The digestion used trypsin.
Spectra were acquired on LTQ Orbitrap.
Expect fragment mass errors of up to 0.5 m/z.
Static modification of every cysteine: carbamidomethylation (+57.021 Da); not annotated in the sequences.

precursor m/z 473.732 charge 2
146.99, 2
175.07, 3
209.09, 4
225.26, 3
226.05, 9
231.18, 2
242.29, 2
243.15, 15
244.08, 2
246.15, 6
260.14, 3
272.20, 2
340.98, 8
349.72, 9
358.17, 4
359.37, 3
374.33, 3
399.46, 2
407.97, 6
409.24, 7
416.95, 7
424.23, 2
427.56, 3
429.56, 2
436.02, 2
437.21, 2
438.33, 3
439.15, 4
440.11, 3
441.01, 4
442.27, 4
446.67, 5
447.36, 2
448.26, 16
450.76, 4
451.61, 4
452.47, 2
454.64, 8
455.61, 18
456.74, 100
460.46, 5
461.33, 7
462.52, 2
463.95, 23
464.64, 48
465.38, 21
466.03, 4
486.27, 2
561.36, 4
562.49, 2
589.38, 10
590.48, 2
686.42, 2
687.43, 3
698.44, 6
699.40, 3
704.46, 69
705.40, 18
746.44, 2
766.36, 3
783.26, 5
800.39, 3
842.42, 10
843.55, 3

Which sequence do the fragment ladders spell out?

The precursor at m/z 473.732 with charge 2+ has a neutral mass of 945.449 Da.

For the y series, read from the C-terminus and start from water plus a proton (19.018):
y2 260.14: +241.12 = a gap, perhaps K/Q + L/I
y3 374.33: +114.19 = N
y4 461.33: +87.00 = S
y5 589.38: +128.05 = K/Q
y6 704.46: +115.08 = D
From the last y ion up to MH+: 242.00 = a gap, perhaps E + L/I, or K/Q + N

The b series is read from the N-terminus and starts from a proton (1.007):
b2 243.15: +242.14 = a gap, perhaps E + L/I, or K/Q + N
b3 358.17: +115.02 = D
b4 486.27: +128.10 = K/Q
b? 800.39: +314.12 = a gap, perhaps K/Q + W
From the last b ion up to MH+ less water: 128.06 = K/Q

Joining the ladders at b 800.39 and y 260.14: 113.07 = L/I

What the steps support is [242.14]D(K/Q)SNL(K/Q); they leave the rest open. L stands for leucine or isoleucine, which have the same mass.

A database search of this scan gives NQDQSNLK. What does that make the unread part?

242.14 Da is NQ, whose residues add up to 242.102.
The peptide's calculated mass is 945.452 Da.

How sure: 99%
Peak identities: [(225.26, "b2-H2O+"), (226.05, "b2-NH3+"), (242.29, "y2-H2O+"), (243.15, "b2+"), (260.14, "y2+"), (340.98, "b3-NH3+"), (358.17, "b3+"), (374.33, "y3+"), (461.33, "y4+"), (462.52, "y4+ 13C"), (464.64, "p-H2O++"), (486.27, "b4+"), (589.38, "y5+"), (590.48, "y5+ 13C"), (686.42, "y6-H2O+"), (704.46, "y6+"), (705.40, "y6+ 13C"), (800.39, "b7+")]